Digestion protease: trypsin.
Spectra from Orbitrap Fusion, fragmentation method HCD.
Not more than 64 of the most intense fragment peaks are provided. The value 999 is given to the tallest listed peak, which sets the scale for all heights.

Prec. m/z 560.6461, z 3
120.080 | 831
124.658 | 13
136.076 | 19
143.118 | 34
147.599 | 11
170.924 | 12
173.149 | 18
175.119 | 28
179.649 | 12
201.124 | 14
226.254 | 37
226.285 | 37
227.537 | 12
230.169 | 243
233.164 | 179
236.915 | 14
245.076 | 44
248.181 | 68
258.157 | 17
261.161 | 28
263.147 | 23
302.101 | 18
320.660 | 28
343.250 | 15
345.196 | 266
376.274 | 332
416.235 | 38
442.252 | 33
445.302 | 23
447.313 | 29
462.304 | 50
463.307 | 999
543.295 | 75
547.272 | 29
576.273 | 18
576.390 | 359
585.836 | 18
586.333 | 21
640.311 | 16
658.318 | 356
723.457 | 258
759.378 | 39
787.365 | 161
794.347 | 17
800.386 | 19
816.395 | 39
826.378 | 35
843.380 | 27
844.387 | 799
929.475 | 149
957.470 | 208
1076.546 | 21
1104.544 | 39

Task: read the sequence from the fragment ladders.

Precursor m/z 560.6461, charge 3+, neutral mass 1678.916 Da.

Stepping through the y ions from the C-terminus, beginning from water plus a proton (19.018):
y1 376.274: +357.256 = K(+229.16)
y2 463.307: +87.033 = S
y3 576.390: +113.083 = L/I
y4 723.457: +147.067 = F
Intact peptide (MH+) less the final y ion: 956.47 = residues left unassigned

The b-ion series, read from the N-terminus, with a start of 1.007 (one proton):
b1 345.196: +344.189 = D with the terminal +229.16
b2 442.252: +97.056 = P
b3 543.295: +101.043 = T
b4 658.318: +115.023 = D
b5 787.365: +129.047 = E
b6 844.387: +57.022 = G
b7 957.470: +113.083 = L/I
b8 1104.544: +147.074 = F
Spacing between the final b ion and MH+ minus water: 557.37 = residues left unassigned

The matched peptide reads [+229.1629]-DPTDEGIFISK[+229.1629] and has a calculated mass of 1678.918 Da. Caveat: nothing in these steps tells L from I.

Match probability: 99%
Fragment ions:
463.307  y2
120.080  imm F
844.387  b6
576.390  y3
658.318  b4
376.274  y1
345.196  b1
723.457  y4
230.169  cleaved tag
957.470  b7
233.164  internal IF-CO
787.365  b5
929.475  a7
543.295  b3
245.076  internal DE
1104.544  b8
816.395  a6
826.378  b6-H2O
442.252  b2
261.161  internal IF
1076.546  a8
640.311  b4-H2O
201.124  internal IS